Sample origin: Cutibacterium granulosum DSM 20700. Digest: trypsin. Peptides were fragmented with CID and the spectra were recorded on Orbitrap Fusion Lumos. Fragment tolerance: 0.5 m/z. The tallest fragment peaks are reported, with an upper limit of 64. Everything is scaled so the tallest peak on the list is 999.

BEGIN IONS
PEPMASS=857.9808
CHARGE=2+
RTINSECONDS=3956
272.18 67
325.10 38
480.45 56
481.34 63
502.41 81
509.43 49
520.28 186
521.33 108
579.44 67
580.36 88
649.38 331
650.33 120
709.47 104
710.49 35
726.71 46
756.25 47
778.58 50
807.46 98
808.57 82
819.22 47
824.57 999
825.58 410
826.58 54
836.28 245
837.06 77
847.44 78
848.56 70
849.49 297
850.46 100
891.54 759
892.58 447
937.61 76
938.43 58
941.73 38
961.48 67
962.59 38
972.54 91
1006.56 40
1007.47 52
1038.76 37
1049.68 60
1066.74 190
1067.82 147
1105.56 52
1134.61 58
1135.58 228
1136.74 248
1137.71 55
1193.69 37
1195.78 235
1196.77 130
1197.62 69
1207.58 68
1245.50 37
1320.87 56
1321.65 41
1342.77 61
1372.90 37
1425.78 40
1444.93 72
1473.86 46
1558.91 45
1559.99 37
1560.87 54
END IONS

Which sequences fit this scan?
RGGLILVDIEEFTPR [0.99]

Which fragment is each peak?
272.18 y2, 520.28 y4, 649.38 y5, 778.58 y6, 891.54 y7, 1006.56 y8, 1105.56 y9, 1444.93 y12, 1558.91 y14, 709.47 b7, 824.57 b8, 937.61 b9, 1066.74 b10, 1195.78 b11, 1342.77 b12, 502.41 y4-H2O, 480.45 b5-NH3, 807.46 b8-NH3, 1049.68 b10-NH3, 1425.78 b13-H2O, 1038.76 a10, 650.33 y5 isotope, 710.49 b7 isotope, 825.58 b8 isotope, 892.58 y7 isotope, 938.43 b9 isotope, 1067.82 b10 isotope, 1196.77 b11 isotope, 1559.99 y14 isotope